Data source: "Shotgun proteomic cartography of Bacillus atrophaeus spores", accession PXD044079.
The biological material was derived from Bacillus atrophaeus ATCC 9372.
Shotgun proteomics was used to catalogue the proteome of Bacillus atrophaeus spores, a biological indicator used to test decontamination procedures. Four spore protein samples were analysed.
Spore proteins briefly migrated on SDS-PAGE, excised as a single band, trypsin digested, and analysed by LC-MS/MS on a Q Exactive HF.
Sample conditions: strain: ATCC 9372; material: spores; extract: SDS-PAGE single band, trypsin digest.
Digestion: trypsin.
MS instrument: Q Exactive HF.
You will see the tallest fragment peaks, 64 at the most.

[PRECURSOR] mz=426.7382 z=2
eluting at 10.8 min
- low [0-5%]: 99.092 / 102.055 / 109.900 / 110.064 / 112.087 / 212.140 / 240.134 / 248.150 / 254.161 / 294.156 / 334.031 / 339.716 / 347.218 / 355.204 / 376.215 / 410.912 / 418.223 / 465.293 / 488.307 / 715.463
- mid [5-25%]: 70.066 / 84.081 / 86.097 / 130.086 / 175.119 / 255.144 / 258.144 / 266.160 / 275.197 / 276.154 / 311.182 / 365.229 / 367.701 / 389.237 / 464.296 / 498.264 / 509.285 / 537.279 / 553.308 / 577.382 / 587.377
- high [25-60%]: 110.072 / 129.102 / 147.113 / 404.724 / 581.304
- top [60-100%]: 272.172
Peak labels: 175.119 [y1], 272.172 [y2], 498.264 [y4], 376.215 [y6++], 355.204 [b3], 581.304 [b5], 254.161 [y2-H2O], 255.144 [y2-NH3], 367.701 [y6-NH3++], 553.308 [a5], 418.223 [precursor-NH3++], 70.066 [immonium P], 102.055 [immonium E], 112.087 [immonium R-NH3]
Leading candidate: TPRPEPR
Conf.: 98%
Chemical formula: C36H61N13O11; Intensity explained: 37%; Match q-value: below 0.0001; From protein: PTS system glucose-specific transporter subunit IICBA (BATR1942_04710, A0ABM5LVL4); Residues: 518-524; Species: Bacillus atrophaeus; Precursor neutral mass: 851.462 Da; Order not shown by the fragments: P2-R3, P4-E5
Probable second peptide in the scan: HKVVIEK [z=2] - 147.113 [y1], 266.160 [b2], 276.154 [y2], 365.229 [b3], 389.237 [y3], 464.296 [b4], 488.307 [y4], 577.382 [b5], 587.377 [y5]